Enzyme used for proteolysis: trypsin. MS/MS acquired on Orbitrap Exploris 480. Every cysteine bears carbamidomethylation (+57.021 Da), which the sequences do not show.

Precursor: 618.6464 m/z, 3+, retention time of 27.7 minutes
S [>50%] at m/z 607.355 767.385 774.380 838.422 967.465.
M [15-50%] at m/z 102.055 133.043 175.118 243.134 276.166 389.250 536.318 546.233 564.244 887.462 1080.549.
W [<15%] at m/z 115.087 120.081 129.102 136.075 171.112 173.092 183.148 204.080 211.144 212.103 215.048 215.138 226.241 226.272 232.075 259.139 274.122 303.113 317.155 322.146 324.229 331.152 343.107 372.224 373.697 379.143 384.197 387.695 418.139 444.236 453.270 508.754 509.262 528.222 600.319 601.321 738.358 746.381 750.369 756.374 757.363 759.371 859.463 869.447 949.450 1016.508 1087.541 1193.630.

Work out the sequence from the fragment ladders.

Precursor: m/z 618.6464; charge: 3+; neutral mass: 1852.917 Da.

Take water plus a proton (19.018) as the start and read the y series from the C-terminus:
y1 175.118: +156.100 = R
y2 276.166: +101.048 = T
y3 389.250: +113.084 = L/I
y4 536.318: +147.068 = F
y5 607.355: +71.037 = A
y6 767.385: +160.030 = C(+57.02)
y7 838.422: +71.037 = A
y8 967.465: +129.043 = E
y9 1080.549: +113.084 = L/I
y10 1193.630: +113.081 = L/I
Whole peptide (MH+) minus the last y ion: 660.29 = an unread stretch

The b-ion series, read from the N-terminus, with a start of 1.007 (one proton):
b 564.244: +563.237 = an unread stretch
b 774.380: +210.136 = a gap that could be L/I + P
b 887.462: +113.082 = L/I
b 1016.508: +129.046 = E
b 1087.541: +71.033 = A

Given the precursor mass, the b ion at 564.244 and the y ion at 1193.630 break bonds that are 97.06 apart: P

Putting the steps together: [563.237 Da]PLLEACAFLTR. This is not a full sequence. L = Leu or Ile.

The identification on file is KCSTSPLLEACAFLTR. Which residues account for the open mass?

563.237 Da is KC(+57.02)STS, whose residues add up to 563.237.
The whole peptide comes to 1852.918 Da, against 1852.917 measured.

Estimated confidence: 99%
Explained peaks:
| m/z | ion |
|---|---|
| 102.06 | imm E |
| 120.08 | imm F |
| 133.04 | imm C(cam) |
| 175.12 | y1 |
| 183.15 | internal PL-CO |
| 204.08 | internal AC-CO |
| 211.14 | internal PL |
| 215.14 | internal LT |
| 232.08 | internal AC |
| 243.13 | internal LE |
| 259.14 | y2-NH3 |
| 276.17 | y2 |
| 303.11 | internal ACA |
| 322.15 | b6-H2O++ |
| 324.23 | internal PLL |
| 331.15 | b6++ |
| 372.22 | y3-NH3 |
| 379.14 | internal CAF |
| 384.20 | y6++ |
| 387.70 | b7++ |
| 389.25 | y3 |
| 444.24 | b8++ |
| 453.27 | internal PLLE |
| 508.75 | b9++ |
| 536.32 | y4 |
| 546.23 | b5-H2O |
| 564.24 | b5 |
| 607.36 | y5 |
| 746.38 | a7 |
| 756.37 | b7-H2O |
| 767.39 | y6 |
| 774.38 | b7 |
| 838.42 | y7 |
| 859.46 | a8 |
| 869.45 | b8-H2O |
| 887.46 | b8 |
| 949.45 | y8-H2O |
| 967.47 | y8 |
| 1016.51 | b9 |
| 1080.55 | y9 |
| 1087.54 | b10 |
| 1193.63 | y10 |